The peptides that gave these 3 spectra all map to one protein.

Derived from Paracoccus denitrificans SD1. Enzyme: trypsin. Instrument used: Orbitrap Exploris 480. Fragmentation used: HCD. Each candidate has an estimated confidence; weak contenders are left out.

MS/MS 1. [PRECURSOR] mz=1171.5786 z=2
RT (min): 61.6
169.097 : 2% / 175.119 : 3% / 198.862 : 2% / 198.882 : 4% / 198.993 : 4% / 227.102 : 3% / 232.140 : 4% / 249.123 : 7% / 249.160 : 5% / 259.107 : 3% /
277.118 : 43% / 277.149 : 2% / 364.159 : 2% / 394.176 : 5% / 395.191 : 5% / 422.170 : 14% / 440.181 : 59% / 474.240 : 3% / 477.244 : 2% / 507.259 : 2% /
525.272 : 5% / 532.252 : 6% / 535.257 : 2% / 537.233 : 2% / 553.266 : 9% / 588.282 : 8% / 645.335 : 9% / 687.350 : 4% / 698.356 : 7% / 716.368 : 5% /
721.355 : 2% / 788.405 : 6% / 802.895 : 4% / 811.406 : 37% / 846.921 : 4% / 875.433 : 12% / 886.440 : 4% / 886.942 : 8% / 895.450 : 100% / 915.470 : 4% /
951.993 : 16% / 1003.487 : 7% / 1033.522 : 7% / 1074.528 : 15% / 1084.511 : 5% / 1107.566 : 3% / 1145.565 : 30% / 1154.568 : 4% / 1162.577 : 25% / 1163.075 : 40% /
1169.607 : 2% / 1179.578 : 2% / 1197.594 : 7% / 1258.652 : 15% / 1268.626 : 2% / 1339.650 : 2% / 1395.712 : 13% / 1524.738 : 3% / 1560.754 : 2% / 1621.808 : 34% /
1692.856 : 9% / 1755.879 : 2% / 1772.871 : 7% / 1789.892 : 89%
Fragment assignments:
m/z 175.119: y1 +R
m/z 232.140: y2 +G
m/z 474.240: y4 +NQ
m/z 588.282: y5 +N
m/z 687.350: y6 +V
m/z 788.405: y7 +T
m/z 875.433: y8 +S
m/z 1003.487: y9 +Q
m/z 1074.528: y10 +A
m/z 1145.565: y11 +A
m/z 1258.652: y12 +L
m/z 1395.712: y13 +H
m/z 698.356: y13 2+
m/z 1524.738: y14 +E
m/z 1621.808: y15 +P
m/z 811.406: y15 2+
m/z 1692.856: y16 +A
m/z 846.921: y16 2+
m/z 1789.892: y17 +P
m/z 895.450: y17 2+
m/z 951.993: y18 2+ +I
m/z 1033.522: y19 2+ +Y
m/z 277.118: b2 +EF
m/z 440.181: b3 +Y
m/z 553.266: b4 +I
m/z 721.355: b6 +PA
m/z 1084.511: b9 +PEH
m/z 1197.594: b10 +L
m/z 1268.626: b11 +A
m/z 802.895: y15-NH3 2+
m/z 1772.871: y17-NH3
m/z 886.440: y17-H2O 2+
m/z 886.942: y17-NH3 2+
m/z 259.107: b2-H2O
m/z 422.170: b3-H2O
m/z 535.257: b4-H2O
m/z 1179.578: b10-H2O
m/z 249.123: a2
m/z 525.272: a4
m/z 1162.577: precursor-H2O 2+
m/z 1163.075: precursor-NH3 2+
m/z 169.097: internal-PA
m/z 227.102: internal-PE
m/z 364.159: internal-PEH
m/z 395.191: internal-PAPE
m/z 477.244: internal-PEHL
m/z 532.252: internal-PAPEH
m/z 645.335: internal-PAPEHL
Leading candidate: EFYIPAPEHLAAQSTVNNQGR
Certainty: firm

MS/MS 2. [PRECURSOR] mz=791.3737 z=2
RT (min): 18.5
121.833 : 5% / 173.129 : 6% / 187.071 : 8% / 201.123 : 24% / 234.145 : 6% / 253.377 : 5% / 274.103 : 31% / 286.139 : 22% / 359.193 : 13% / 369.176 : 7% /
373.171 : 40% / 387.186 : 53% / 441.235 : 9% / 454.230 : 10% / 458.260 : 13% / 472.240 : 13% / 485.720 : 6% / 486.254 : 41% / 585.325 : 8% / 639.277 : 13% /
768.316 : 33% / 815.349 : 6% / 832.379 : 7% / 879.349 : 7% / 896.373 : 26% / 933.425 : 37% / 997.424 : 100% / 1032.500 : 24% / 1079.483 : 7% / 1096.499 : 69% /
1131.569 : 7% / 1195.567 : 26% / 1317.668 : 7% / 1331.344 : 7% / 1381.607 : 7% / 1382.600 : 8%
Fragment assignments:
m/z 234.145: y2 +SK
m/z 639.277: y6
m/z 768.316: y7 +E
m/z 896.373: y8 +Q
m/z 997.424: y9 +T
m/z 1096.499: y10 +V
m/z 1195.567: y11 +V
m/z 1381.607: y13 +GE
m/z 201.123: b2 +LS
m/z 387.186: b4 +GE
m/z 486.254: b5 +V
m/z 585.325: b6 +V
m/z 832.379: y8-CH4SO
m/z 879.349: y8-NH3
m/z 933.425: y9-CH4SO
m/z 1032.500: y10-CH4SO
m/z 1079.483: y10-NH3
m/z 1131.569: y11-CH4SO
m/z 369.176: b4-H2O
m/z 173.129: a2
m/z 359.193: a4
m/z 458.260: a5
m/z 187.071: internal-GE
m/z 274.103: internal-SGE
m/z 286.139: internal-GEV
m/z 373.171: internal-SGEV
m/z 1382.600: y13 isotope
Leading candidate: LSGEVVTQENSGM[+15.9949]SK
Certainty: firm

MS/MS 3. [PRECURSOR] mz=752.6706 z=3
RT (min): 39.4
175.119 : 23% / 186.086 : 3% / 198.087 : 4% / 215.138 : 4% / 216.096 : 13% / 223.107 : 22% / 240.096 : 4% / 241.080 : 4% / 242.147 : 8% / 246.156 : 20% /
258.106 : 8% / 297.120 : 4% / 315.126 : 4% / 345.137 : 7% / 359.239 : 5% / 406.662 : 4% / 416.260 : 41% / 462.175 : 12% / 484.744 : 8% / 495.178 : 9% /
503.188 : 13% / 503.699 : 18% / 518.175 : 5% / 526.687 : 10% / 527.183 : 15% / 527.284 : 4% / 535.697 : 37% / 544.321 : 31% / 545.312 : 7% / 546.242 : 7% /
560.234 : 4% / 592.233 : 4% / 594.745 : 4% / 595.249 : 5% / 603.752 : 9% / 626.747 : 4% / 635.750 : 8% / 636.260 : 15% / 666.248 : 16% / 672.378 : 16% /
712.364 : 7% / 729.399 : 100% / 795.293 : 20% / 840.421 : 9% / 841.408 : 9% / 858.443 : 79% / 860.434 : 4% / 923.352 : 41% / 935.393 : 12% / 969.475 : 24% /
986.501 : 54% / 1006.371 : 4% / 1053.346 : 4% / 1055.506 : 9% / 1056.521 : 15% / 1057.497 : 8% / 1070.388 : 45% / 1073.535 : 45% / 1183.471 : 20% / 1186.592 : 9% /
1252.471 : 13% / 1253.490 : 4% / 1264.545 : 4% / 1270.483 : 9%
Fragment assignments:
m/z 175.119: y1 +R
m/z 246.156: y2 +A
m/z 359.239: y3 +L
m/z 416.260: y4 +G
m/z 544.321: y5 +Q
m/z 672.378: y6 +Q
m/z 729.399: y7 +G
m/z 858.443: y8 +E
m/z 986.501: y9 +Q
m/z 1073.535: y10 +S
m/z 503.188: b4
m/z 666.248: b5 +Y
m/z 795.293: b6 +E
m/z 923.352: b7 +Q
m/z 462.175: b7 2+
m/z 1070.388: b8 +M[+15.9949]
m/z 535.697: b8 2+
m/z 1183.471: b9 +L
m/z 592.233: b9 2+
m/z 635.750: b10 2+ +S
m/z 841.408: y8-NH3
m/z 969.475: y9-NH3
m/z 484.744: y9-H2O 2+
m/z 526.687: b8-H2O 2+
m/z 527.183: b8-NH3 2+
m/z 626.747: b10-H2O 2+
m/z 223.107: a2
m/z 186.086: internal-GQ
m/z 198.087: internal-SQ-H2O
m/z 216.096: internal-SQ
m/z 240.096: internal-EQ-H2O
m/z 242.147: internal-GLA
m/z 258.106: internal-EQ
m/z 345.137: internal-SQE
Leading candidate: SYDHYEQM[+15.9949]LSQEGQQGLAR
Certainty: firm

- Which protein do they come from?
  Flavin-dependent thymidylate synthase (thyX, A1B0K1).

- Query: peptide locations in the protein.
  EFYIPAPEHLAAQSTVNNQGR (140-160), SYDHYEQMLSQEGQQGLAR (183-201), LSGEVVTQENSGMSK (285-299).

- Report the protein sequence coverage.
  Coverage = 55/310 residues = 18%.